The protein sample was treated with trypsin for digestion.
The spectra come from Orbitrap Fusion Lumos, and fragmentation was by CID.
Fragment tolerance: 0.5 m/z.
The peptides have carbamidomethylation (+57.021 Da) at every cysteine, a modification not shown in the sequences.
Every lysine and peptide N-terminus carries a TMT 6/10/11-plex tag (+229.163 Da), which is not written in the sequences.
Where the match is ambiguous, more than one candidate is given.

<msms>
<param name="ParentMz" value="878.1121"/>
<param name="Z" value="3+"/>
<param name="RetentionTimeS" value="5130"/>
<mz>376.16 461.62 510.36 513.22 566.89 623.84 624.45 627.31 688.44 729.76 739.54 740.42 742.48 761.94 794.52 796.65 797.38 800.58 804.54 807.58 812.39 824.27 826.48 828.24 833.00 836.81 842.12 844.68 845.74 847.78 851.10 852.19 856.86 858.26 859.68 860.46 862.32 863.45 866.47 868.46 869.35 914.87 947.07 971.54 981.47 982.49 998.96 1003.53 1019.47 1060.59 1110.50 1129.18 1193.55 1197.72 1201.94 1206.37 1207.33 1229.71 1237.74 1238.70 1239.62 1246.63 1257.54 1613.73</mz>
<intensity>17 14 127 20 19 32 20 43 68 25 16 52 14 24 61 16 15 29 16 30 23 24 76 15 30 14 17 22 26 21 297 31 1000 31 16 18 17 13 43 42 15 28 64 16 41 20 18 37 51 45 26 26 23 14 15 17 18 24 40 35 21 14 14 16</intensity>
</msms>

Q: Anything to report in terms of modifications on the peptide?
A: Yes, the peptide has oxidation on M9.

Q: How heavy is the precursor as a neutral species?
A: Neutral mass: 2631.314 Da; formula: (m/z − 1.00728) × 3.

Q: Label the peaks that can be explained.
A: 513.22 -> y4, 627.31 -> y5 +N, 740.42 -> y6 +L, 868.46 -> y7 +Q, 981.47 -> y8 +I, 1110.50 -> y9 +E, 807.58 -> y13^2+, 1019.47 -> b5, 510.36 -> b5^2+, 623.84 -> b7^2+ +LN, 688.44 -> b8^2+ +E, 761.94 -> b9^2+ +M[+15.9949], 826.48 -> b10^2+ +E, 947.07 -> b12^2+ +IQ, 1003.53 -> b13^2+ +L, 1060.59 -> b14^2+ +N, 1129.18 -> b15^2+ +H, 856.86 -> y14-NH3^2+, 869.35 -> y7 13C, 982.49 -> y8 13C

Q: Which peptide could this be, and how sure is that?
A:
1) KMEGDLNEM[+15.9949]EIQLNHSNR (99%)

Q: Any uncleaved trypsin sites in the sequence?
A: Yes, 1: after K1.

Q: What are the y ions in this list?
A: y4, y5, y6, y7, y8, y9 and y13.

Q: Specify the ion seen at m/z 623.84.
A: Peak m/z 623.84 -> b7^2+: the first 7 residues (KMEGDLN), charge 2+.

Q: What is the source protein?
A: Myosin-2 (Myh2, G3UW82), residues 1624 to 1641; it is shared, with other genes numbering 1.